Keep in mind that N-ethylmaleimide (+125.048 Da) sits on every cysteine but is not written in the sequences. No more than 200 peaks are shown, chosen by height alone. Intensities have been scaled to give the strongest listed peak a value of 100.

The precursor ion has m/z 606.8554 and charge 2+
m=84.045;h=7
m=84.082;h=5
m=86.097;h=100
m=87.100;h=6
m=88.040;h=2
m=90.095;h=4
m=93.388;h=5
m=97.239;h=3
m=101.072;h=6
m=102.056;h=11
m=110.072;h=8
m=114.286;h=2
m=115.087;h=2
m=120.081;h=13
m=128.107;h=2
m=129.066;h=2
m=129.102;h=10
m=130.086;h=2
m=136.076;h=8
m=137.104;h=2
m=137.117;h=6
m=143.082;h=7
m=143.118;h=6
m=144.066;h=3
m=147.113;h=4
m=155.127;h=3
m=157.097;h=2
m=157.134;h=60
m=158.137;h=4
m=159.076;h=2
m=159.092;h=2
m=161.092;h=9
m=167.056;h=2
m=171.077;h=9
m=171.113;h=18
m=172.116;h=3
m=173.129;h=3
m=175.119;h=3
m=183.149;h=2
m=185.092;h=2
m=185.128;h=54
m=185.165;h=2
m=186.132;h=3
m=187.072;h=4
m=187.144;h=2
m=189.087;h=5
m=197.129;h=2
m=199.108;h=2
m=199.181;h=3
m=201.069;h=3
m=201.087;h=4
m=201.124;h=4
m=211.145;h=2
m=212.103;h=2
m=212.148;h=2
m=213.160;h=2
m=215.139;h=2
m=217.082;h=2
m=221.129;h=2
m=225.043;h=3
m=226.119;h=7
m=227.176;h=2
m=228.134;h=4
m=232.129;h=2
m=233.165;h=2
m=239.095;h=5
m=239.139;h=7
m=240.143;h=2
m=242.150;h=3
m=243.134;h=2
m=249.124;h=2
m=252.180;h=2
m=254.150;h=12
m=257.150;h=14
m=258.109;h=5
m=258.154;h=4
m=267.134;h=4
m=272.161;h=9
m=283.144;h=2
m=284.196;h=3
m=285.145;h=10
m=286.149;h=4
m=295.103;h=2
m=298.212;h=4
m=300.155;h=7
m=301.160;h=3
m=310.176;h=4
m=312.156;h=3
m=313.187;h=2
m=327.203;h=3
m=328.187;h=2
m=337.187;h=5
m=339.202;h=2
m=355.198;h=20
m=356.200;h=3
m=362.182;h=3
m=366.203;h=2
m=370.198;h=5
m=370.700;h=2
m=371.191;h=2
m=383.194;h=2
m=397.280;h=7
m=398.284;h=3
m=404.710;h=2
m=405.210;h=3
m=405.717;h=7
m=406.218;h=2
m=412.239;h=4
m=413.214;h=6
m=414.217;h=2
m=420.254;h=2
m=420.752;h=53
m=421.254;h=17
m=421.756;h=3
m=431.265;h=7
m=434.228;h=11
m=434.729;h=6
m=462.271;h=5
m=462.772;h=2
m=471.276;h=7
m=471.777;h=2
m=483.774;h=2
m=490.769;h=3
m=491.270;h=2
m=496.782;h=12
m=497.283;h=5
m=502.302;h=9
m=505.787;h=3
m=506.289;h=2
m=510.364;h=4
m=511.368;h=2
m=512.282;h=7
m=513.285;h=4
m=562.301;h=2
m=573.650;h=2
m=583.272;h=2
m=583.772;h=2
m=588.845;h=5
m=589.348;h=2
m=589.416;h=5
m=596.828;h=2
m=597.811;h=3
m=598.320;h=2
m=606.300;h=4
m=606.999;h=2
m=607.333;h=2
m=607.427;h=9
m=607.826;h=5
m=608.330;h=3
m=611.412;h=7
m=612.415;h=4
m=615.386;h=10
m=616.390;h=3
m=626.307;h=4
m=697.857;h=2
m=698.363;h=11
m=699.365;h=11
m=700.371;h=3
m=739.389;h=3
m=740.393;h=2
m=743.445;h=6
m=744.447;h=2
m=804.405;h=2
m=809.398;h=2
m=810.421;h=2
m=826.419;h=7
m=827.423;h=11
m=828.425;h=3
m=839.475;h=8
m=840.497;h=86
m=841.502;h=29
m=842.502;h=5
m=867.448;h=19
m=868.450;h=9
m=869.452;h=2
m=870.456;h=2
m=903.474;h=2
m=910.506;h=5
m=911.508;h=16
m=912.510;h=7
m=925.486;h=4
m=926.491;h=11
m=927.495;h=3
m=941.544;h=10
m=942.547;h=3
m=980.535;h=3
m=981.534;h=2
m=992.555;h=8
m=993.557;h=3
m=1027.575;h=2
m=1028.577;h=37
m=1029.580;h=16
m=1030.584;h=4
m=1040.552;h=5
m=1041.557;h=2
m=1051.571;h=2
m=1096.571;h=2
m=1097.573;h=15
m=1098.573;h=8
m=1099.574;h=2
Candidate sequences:
1. ALSTPQLAFVR[+10.0083] | 99%
PTMs: a heavy SILAC label on R11
Molecular formula: C49[13C]6H91N11[15N]4O15
Calculated mass: 1211.6902 Da
Intensity explained: 53%
Protein: Host cell factor (Hcf, Q9V4C8)
Residues whose order the peaks leave open: A1-L2
Interpreted peaks: 284.20 y2, 431.27 y3, 502.30 y4, 615.39 y5, 743.45 y6, 840.50 y7, 420.75 y7++, 941.54 y8, 471.28 y8++, 185.13 b2, 272.16 b3, 598.32 b6, 1028.58 b10, 412.24 y7-NH3++, 462.27 y8-H2O++, 505.79 y9-H2O++, 254.15 b3-H2O, 355.20 b4-H2O, 157.13 a2, 161.09 int(ST-CO), 171.08 int(ST-H2O), 171.11 int(TP-CO), 173.13 int(LS-CO), 189.09 int(ST), 199.11 int(TP), 201.12 int(LS), 226.12 int(PQ), 242.15 int(QL), 313.19 int(QLA), 339.20 int(PQL), 84.05 Imm-Q-NH3, 86.10 Imm-L/I, 101.07 Imm-Q, 120.08 Imm-F, 87.10 Imm-L/I isotope, 158.14 a2 isotope, 172.12 int(TP-CO) isotope, 186.13 b2 isotope, 356.20 b4-H2O isotope, 421.25 y7++ isotope, 421.76 y7++ 2nd isotope, 462.77 y8-H2O++ isotope, 471.78 y8++ isotope, 506.29 y9-H2O++ isotope, 616.39 y5 isotope, 744.45 y6 isotope, 841.50 y7 isotope, 842.50 y7 2nd isotope, 942.55 y8 isotope, 1029.58 b10 isotope, 1030.58 b10 2nd isotope

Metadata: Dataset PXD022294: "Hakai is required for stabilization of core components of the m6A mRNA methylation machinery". The sample was taken from Drosophila melanogaster. The enzyme used for digestion was trypsin. Acquisition details: instrument Q Exactive Plus, fragmentation HCD.